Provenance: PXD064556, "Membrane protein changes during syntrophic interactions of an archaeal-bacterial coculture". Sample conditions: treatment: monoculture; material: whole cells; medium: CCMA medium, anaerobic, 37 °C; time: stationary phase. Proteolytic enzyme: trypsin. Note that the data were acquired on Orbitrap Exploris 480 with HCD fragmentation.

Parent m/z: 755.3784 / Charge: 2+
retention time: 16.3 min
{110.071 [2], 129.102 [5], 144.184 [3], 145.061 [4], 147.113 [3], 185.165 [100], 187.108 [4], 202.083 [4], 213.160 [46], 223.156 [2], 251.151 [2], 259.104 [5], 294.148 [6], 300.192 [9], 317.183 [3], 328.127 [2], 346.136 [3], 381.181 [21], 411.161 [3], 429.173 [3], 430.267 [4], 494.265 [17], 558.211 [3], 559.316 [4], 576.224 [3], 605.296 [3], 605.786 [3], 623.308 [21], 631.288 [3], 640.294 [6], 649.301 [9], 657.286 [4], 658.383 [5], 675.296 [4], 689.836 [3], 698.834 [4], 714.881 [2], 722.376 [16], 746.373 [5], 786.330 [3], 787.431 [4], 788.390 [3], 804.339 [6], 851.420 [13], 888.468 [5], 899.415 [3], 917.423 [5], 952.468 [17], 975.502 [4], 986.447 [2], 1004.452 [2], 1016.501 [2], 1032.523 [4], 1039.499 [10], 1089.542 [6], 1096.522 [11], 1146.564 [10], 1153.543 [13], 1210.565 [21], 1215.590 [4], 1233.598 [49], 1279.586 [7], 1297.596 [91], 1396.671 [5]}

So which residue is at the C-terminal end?
It is lysine (K).

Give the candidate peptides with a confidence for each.
1. IVSGGGSTEVELSM(ox)K, very high

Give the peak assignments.
y1 147.11 | y2 294.15 | y3 381.18 | y4 494.27 | y5 623.31 | y6 722.38 | y7 851.42 | y8 952.47 | y9 1039.50 | y10 1096.52 | y11 1153.54 | y12 1210.57 | y12++ 605.79 | y13 1297.60 | y13++ 649.30 | y14 1396.67 | y14++ 698.83 | b2 213.16 | b3 300.19 | b11 1016.50 | y1-H2O 129.10 | y3-CH4SO 317.18 | y4-CH4SO 430.27 | y5-H2O 605.30 | y8-CH4SO 888.47 | y9-CH4SO 975.50 | y10-CH4SO 1032.52 | y11-CH4SO 1089.54 | y12-CH4SO 1146.56 | y13-CH4SO 1233.60 | y13-H2O 1279.59 | y13-H2O++ 640.29 | y14-H2O++ 689.84 | a2 185.17 | parent-H2O++ 746.37 | int SG 145.06 | int VS 187.11 | int SGG 202.08 | int SGGG 259.10

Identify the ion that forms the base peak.
mz=185.165; ion=a2; description=the first 2 residues (IV), charge 1+, minus CO

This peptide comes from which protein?
Thermosome subunit (H0S71_04300, A0A7J9S155, Methanococcus maripaludis), residues 400 to 414; it is shared, with other genes numbering 1.